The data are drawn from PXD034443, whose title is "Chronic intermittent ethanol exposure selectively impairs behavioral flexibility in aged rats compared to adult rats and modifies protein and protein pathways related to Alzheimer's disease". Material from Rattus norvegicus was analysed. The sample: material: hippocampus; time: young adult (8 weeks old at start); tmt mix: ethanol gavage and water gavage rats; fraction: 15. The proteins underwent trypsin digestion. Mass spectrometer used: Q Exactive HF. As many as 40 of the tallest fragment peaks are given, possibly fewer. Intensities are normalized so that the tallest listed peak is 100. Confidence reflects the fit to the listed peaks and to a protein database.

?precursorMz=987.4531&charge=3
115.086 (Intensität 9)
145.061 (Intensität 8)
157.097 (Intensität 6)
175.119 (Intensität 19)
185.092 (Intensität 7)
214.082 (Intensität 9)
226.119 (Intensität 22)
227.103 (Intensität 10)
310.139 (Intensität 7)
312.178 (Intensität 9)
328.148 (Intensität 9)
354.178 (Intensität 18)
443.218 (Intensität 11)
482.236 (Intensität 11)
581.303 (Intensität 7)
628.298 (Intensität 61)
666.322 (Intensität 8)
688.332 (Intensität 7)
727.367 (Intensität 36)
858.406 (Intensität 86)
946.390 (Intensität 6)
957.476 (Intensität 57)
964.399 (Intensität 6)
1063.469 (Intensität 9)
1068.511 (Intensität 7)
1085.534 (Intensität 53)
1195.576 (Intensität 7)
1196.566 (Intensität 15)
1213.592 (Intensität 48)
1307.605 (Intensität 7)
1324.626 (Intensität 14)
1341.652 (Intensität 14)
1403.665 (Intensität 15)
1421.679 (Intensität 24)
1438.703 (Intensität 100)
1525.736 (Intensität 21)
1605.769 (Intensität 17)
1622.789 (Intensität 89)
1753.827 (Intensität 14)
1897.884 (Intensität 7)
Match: SGSSGPETFNVGSMPSPQQQVMVGQMHR (0.99)
Mods: none; Molecular formula: C122H194N38O42S3; Matched intensity: 96%; Backbone bonds with an ion: 17 of 27; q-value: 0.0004; From protein: Talin 2 (Tln2, D3ZA84); Location: 460-487; Observed mass: 2959.337 Da
Fragment assignments:
- y1 +R, 175.119
- y2 +H, 312.178
- y3 +M, 443.218
- y5 +GQ, 628.298
- y6 +V, 727.367
- y7 +M, 858.406
- y8 +V, 957.476
- y9 +Q, 1085.534
- y10 +Q, 1213.592
- y11 +Q, 1341.652
- y12 +P, 1438.703
- y13 +S, 1525.736
- y14 +P, 1622.789
- y15 +M, 1753.827
- y17 +GS, 1897.884
- b2 +SG, 145.061
- b10, 964.399
- b11 +V, 1063.469
- y9-NH3, 1068.511
- y10-NH3, 1196.566
- y11-NH3, 1324.626
- y12-NH3, 1421.679
- y14-NH3, 1605.769
- b3-H2O, 214.082
- b10-H2O, 946.390
- int VG, 157.097
- int PS, 185.092
- int PQ, 226.119
- int PE, 227.103
- int PET-H2O, 310.139
- int PET, 328.148
- int PQQ, 354.178
- int PQQQ, 482.236
- int PQQQV, 581.303
- int PSPQQQ, 666.322
- int PETFNV, 688.332